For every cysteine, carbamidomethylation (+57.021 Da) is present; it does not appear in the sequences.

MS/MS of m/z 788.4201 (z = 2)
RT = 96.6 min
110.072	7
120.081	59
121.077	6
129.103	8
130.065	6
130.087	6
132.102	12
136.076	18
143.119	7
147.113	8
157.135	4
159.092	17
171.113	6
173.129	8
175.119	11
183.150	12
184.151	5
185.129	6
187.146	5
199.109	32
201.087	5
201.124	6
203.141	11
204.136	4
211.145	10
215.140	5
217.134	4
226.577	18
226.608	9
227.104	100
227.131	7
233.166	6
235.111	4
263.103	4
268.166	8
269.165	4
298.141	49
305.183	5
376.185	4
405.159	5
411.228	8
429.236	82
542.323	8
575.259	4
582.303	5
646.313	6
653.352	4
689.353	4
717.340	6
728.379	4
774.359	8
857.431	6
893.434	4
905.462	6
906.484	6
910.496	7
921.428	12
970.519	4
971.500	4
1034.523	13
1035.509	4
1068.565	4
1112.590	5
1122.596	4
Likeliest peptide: WAM[Oxidation]LGAAGFIIPEAL
Confidence: 0.70
Alternatives: W[Oxidation]AMLGAAGFIIPEAL (0.25)
Measured neutral mass: 1574.826 Da
Annotation (top candidate): imm(F) (120.081); y1 (132.102); imm(W) (159.092); y2-H2O (185.129); y2 (203.141); internal PEA (298.141); b3 (405.159); y4-H2O (411.228); y4 (429.236); y5 (542.323); b5 (575.259); b6-CH4SO (582.303); b6 (646.313); b7 (717.340); b8 (774.359); b9-CH4SO (857.431); a9 (893.434); b9 (921.428); b10-CH4SO (970.519); b10 (1034.523)

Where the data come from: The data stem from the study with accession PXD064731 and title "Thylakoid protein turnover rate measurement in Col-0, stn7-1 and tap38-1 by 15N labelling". The sample was obtained from Arabidopsis thaliana. Conditions of this sample: strain: Col-0; genotype: wild type; treatment: 15N metabolic labelling. The digesting enzyme was trypsin. The measurements used Orbitrap Exploris 240 as the mass spectrometer and HCD for fragmentation.